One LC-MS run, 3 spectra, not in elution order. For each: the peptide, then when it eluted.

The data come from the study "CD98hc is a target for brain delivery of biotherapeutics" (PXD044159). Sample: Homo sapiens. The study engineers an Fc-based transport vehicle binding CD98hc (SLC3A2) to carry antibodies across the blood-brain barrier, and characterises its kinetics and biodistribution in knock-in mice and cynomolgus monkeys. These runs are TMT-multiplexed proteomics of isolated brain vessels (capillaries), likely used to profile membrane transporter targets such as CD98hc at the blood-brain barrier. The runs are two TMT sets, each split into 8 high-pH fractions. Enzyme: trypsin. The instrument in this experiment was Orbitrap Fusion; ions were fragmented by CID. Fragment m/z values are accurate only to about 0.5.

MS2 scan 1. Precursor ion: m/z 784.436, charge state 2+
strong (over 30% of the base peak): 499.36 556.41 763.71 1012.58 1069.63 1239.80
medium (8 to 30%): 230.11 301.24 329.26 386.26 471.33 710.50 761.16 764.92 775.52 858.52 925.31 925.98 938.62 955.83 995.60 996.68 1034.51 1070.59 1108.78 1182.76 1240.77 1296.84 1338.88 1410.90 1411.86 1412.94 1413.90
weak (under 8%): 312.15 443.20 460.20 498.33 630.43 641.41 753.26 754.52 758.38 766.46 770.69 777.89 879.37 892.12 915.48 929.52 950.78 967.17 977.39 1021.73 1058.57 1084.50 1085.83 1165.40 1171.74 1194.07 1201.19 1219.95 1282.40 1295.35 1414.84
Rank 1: [+229.1629]-VGLGPGPMGLMGPR 99%
Marked peaks: 301.24 [a1] | 312.15 [y3-NH3] | 329.26 [y3 or b1] | 386.26 [b2] | 443.20 [y4-NH3] | 460.20 [y4] | 471.33 [a3] | 499.36 [b3] | 556.41 [b4] | 630.43 [y6] | 710.50 [b6] | 775.52 [p-H2O++] | 858.52 [y8] | 915.48 [y9] | 938.62 [b8] | 995.60 [b9] | 1012.58 [y10] | 1069.63 [y11] | 1070.59 [y11 13C] | 1108.78 [b10] | 1182.76 [y12] | 1239.80 [y13 or b11] | 1296.84 [b12]
Eluted at 127.1 min

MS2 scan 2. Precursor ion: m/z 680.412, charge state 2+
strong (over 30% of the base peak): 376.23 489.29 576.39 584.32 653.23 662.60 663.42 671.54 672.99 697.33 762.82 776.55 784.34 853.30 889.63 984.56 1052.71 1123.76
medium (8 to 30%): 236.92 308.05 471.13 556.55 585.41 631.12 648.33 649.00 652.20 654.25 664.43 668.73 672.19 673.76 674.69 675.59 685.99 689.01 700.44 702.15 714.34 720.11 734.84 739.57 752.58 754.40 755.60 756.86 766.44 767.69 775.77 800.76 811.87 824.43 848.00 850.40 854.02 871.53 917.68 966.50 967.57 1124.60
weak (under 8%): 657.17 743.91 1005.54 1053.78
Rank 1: VHAYIISSLK[+229.1629] 99%
Marked peaks: 308.05 [b3] | 376.23 [y1] | 471.13 [b4] | 489.29 [y2] | 576.39 [y3] | 584.32 [b5] | 585.41 [b5 13C] | 631.12 [y9++] | 663.42 [y4] | 664.43 [y4 13C] | 671.54 [p-H2O++] | 697.33 [b6] | 766.44 [b7-H2O] | 776.55 [y5] | 784.34 [b7] | 871.53 [b8] | 889.63 [y6] | 966.50 [b9-H2O] | 967.57 [b9-H2O 13C] | 984.56 [b9] | 1052.71 [y7] | 1053.78 [y7 13C] | 1123.76 [y8] | 1124.60 [y8 13C]
Eluted at 71.8 min

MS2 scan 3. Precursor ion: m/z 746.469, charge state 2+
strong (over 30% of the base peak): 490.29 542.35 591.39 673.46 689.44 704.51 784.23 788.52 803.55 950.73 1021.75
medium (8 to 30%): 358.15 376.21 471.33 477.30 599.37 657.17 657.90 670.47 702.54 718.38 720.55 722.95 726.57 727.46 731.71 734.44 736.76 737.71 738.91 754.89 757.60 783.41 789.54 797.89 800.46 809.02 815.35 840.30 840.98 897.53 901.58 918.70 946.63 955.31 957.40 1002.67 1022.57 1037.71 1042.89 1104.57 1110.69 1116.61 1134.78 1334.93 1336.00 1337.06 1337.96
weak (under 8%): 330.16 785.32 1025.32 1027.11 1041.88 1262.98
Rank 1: [+229.1629]-QIAFVITGGK[+229.1629] 99%
Marked peaks: 330.16 [a1] | 376.21 [y1] | 471.33 [b2] | 490.29 [y3] | 542.35 [b3] | 591.39 [y4] | 689.44 [b4] | 704.51 [y5] | 737.71 [p-H2O++] | 788.52 [b5] | 789.54 [b5 13C] | 803.55 [y6] | 901.58 [b6] | 950.73 [y7] | 1002.67 [b7] | 1021.75 [y8] | 1022.57 [y8 13C] | 1116.61 [b9] | 1134.78 [y9]
Eluted at 121.0 min